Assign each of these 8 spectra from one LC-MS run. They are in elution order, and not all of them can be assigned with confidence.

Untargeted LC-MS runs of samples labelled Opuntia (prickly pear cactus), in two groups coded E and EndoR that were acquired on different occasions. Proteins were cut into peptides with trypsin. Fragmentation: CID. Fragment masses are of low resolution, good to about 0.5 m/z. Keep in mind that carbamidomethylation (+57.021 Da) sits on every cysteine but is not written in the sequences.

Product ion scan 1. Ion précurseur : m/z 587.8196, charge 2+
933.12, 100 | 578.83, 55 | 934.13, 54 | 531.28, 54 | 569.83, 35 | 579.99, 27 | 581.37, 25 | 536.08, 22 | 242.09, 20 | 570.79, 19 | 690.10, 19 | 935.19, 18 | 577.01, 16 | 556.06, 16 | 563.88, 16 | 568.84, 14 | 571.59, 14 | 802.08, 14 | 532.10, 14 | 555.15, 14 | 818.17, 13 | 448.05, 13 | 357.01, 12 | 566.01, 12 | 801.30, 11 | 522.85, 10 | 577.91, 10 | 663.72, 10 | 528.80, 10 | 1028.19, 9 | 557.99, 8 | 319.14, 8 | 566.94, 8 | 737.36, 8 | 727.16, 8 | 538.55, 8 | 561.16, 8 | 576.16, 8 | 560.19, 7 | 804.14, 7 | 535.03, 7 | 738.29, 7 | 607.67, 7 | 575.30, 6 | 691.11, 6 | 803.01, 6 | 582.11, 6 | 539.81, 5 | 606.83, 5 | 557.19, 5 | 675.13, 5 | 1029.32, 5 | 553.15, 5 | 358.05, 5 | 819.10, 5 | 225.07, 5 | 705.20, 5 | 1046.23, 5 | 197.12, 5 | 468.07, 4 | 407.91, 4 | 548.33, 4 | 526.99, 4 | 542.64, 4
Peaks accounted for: y4 (448.05); y5 (577.01); y6 (690.10); y7 (818.17); y8 (933.12); y9²⁺ (531.28); b2 (242.09); b3 (357.01); b6 (727.16); b9 (1028.19); b2-NH3 (225.07); b4-NH3 (468.07); prec-H2O²⁺ (578.83); y6 13C (691.11); y7 13C (819.10); y8 13C (934.13); b9 13C (1029.32)
Possible peptides:
- LKDQLEETAK (confidence 99%)
Calculated monoisotopic mass: 1173.6241 Da; Cleavages seen: 7 of 9

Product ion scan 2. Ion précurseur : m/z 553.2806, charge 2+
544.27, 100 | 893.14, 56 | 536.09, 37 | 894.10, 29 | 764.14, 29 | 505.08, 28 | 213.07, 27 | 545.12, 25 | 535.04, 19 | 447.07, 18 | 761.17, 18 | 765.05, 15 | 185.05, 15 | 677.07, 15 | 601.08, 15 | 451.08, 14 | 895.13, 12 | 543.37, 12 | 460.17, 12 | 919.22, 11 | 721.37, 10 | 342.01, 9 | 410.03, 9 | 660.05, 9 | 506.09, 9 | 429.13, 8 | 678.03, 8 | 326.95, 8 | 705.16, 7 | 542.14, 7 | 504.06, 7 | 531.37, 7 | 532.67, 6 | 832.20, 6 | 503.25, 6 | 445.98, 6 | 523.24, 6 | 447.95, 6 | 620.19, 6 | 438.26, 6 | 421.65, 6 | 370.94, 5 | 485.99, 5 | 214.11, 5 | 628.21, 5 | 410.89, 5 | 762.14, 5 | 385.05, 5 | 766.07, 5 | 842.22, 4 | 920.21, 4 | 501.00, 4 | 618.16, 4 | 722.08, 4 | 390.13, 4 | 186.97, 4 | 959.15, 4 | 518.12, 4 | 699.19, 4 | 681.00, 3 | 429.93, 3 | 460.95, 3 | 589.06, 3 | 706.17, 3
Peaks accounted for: y4 (505.08); y5 (620.19); y6 (677.07); y7 (764.14); y8 (893.14); y8²⁺ (447.07); b2 (213.07); b3 (342.01); b4 (429.13); b5 (485.99); b6 (601.08); b9 (959.15); y3-H2O (390.13); y6-NH3 (660.05); a2 (185.05); prec-H2O²⁺ (544.27); b4 13C (429.93); y4 13C (506.09); y6 13C (678.03); y7 13C (765.05); y8 13C (894.10)
Possible peptides:
- VLESGDPNFK (confidence 99%)
Calculated monoisotopic mass: 1104.5451 Da; Cleavages seen: 6 of 9

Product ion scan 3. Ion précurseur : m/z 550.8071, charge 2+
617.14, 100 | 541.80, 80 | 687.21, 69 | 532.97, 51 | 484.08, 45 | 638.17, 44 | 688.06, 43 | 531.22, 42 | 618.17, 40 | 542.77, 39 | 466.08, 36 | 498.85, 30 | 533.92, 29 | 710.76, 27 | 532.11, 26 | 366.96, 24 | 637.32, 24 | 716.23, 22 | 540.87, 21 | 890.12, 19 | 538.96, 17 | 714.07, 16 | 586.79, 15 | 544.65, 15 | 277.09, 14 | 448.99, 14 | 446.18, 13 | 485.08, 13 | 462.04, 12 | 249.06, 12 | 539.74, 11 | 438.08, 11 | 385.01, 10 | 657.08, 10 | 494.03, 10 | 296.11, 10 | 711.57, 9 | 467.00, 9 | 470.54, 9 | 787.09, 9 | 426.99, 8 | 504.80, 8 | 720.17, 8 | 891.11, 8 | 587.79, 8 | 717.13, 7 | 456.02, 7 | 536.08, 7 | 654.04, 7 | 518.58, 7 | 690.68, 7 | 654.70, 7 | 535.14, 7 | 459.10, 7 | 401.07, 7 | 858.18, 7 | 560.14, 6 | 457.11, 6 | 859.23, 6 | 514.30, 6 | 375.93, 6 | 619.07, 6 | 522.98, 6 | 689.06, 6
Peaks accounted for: y4 (459.10); y5 (560.14); y6 (617.14); y7 (716.23); y8 (787.09); y9 (858.18); b4 (385.01); b5 (484.08); b3-H2O (296.11); b4-H2O (366.96); b5-H2O (466.08); prec-H2O²⁺ (541.80); b5-H2O 13C (467.00); b5 13C (485.08); y6 13C (618.17); y7 13C (717.13)
Possible peptides:
- ELAAVGTNVAR (confidence 98%)
Calculated monoisotopic mass: 1099.5986 Da; Cleavages seen: 6 of 10

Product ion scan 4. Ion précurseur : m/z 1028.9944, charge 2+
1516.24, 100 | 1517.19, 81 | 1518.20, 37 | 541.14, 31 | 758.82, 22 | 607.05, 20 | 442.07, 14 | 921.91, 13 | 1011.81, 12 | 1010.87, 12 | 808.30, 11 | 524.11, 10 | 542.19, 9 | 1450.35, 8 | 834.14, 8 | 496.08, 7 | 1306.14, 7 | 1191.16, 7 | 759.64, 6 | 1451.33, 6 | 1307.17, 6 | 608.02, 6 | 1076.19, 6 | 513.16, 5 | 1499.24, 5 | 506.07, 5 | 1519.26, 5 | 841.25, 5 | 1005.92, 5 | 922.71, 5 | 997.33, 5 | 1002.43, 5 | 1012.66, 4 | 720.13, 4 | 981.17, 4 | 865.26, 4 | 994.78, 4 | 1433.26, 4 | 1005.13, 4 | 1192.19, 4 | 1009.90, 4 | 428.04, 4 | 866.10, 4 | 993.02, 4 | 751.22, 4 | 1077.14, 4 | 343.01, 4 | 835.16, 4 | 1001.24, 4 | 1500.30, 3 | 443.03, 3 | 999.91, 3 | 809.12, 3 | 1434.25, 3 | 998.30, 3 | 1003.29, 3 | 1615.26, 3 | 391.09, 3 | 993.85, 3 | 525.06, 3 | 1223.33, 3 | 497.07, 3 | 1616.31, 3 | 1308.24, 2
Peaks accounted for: y3 (391.09); y4 (506.07); y5 (607.05); y6 (720.13); y7 (834.14); y9 (1076.19); y10 (1191.16); y11 (1306.14); y13 (1516.24); y13²⁺ (758.82); y14²⁺ (808.30); y15²⁺ (865.26); y16²⁺ (921.91); b4 (442.07); b5 (541.14); b7 (751.22); b9 (981.17); b11 (1223.33); b13 (1450.35); b5-NH3 (524.11); a5 (513.16); b4 13C (443.03); b5-NH3 13C (525.06); b5 13C (542.19); y5 13C (608.02); y7 13C (835.16); y10 13C (1192.19); y11 13C (1307.17); b13 13C (1451.33); y13 13C (1517.19)
Possible peptides:
- VDLNVPLDDNQNITDDTR (confidence 99%)
Calculated monoisotopic mass: 2055.9709 Da; Cleavages seen: 12 of 17

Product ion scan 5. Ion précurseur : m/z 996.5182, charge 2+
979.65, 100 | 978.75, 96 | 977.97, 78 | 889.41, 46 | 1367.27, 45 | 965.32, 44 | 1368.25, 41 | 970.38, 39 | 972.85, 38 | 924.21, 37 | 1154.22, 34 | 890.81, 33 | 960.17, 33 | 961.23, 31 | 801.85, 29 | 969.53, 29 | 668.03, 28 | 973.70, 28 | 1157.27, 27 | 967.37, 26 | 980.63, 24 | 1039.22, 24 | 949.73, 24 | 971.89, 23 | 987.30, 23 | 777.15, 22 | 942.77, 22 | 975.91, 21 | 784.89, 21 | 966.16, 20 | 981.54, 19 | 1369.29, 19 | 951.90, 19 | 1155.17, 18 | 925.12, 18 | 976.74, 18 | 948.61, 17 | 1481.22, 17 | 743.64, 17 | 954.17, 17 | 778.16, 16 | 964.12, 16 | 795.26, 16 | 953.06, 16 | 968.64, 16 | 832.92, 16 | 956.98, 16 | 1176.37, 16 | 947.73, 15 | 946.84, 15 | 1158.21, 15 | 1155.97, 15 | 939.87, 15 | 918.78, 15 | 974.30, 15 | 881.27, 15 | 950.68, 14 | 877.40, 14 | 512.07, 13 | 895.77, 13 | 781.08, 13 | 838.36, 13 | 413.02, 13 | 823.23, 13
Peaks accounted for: y6 (795.26); y7 (924.21); y8 (1039.22); y9 (1154.22); y11 (1367.27); y14²⁺ (832.92); y15²⁺ (889.41); y16²⁺ (946.84); b5 (512.07); b8 (838.36); y6-H2O (777.15); a4 (413.02); prec-H2O²⁺ (987.30); y7 13C (925.12); y9 13C (1155.17); y11 13C (1368.25)
Possible peptides:
- VDILAINVDDEELSYKR (confidence 99%)
Calculated monoisotopic mass: 1991.0211 Da; Cleavages seen: 9 of 16

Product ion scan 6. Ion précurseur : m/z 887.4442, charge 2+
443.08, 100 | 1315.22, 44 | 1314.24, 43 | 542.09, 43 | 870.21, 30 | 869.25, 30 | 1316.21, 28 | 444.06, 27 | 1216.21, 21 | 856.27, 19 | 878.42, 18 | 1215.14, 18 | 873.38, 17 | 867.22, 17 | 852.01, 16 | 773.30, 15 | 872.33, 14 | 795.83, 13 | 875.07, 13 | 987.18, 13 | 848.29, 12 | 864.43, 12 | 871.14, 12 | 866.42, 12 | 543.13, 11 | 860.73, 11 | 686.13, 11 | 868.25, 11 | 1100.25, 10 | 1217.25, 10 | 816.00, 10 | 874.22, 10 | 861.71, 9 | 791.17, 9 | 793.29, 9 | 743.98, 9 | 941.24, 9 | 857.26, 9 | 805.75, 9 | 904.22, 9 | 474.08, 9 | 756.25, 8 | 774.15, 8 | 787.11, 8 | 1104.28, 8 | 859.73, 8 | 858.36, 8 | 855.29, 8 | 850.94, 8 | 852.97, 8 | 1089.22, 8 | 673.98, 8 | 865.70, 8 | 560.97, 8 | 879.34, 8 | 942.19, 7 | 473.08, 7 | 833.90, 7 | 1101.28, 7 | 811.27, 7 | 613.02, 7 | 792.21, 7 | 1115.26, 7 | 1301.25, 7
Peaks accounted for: y4 (473.08); y7 (872.33); y9-H2O²⁺ (542.09); prec-H2O²⁺ (878.42)
Possible peptides:
- VEWCVLDWNVNAIR (confidence 90%)
Calculated monoisotopic mass: 1772.8668 Da; Cleavages seen: 2 of 13

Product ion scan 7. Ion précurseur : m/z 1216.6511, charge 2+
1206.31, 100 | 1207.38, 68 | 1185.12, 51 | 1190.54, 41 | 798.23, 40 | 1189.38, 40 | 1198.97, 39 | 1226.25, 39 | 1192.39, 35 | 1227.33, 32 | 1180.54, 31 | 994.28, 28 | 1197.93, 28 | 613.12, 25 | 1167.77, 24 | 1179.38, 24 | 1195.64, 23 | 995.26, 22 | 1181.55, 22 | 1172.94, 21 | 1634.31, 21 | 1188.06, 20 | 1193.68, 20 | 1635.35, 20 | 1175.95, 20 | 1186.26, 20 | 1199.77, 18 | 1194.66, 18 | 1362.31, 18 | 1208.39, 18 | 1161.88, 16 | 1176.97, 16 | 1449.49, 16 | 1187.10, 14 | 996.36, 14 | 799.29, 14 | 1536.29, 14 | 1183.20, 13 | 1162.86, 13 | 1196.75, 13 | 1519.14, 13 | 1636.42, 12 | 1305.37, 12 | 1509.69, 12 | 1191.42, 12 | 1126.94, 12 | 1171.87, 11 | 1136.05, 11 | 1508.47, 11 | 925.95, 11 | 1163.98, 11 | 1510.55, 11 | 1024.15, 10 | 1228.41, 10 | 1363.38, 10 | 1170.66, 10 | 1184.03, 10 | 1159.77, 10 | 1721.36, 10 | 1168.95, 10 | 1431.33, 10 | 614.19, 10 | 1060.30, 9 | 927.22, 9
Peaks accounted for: y8 (798.23); y10 (994.28); y12 (1206.31); y14 (1362.31); y15 (1449.49); y23²⁺ (1188.06); b12 (1226.25); b16 (1634.31); y13 or b13-H2O (1305.37); y8 13C (799.29); y10 13C (995.26); b12 13C (1227.33); y14 13C (1363.38); b16 13C (1635.35)
Possible peptides:
- GYMVLFGQSSGVPDPVPLSALAVK (confidence 90%)
Calculated monoisotopic mass: 2431.2821 Da; Cleavages seen: 6 of 23

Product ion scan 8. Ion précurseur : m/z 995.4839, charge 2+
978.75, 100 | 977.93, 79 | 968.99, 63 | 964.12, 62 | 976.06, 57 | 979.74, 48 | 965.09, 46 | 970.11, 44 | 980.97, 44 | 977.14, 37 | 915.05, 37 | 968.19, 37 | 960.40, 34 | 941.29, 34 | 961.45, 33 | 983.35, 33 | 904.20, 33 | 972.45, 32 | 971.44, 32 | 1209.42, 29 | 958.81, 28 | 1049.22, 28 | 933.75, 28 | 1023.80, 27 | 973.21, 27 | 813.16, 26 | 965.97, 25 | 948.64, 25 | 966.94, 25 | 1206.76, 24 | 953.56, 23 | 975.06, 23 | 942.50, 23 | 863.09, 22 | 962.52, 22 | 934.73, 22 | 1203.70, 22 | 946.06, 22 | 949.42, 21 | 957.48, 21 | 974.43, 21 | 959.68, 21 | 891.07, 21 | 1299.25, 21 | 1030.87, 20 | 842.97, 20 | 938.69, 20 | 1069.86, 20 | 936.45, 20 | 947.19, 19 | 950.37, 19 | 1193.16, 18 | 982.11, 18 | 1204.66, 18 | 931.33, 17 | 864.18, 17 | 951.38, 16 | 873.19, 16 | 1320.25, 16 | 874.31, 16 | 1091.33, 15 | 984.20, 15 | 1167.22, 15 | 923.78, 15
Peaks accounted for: b10 (941.29)
Possible peptides:
- IPESEDGAAAWLLDAFER (confidence 50%)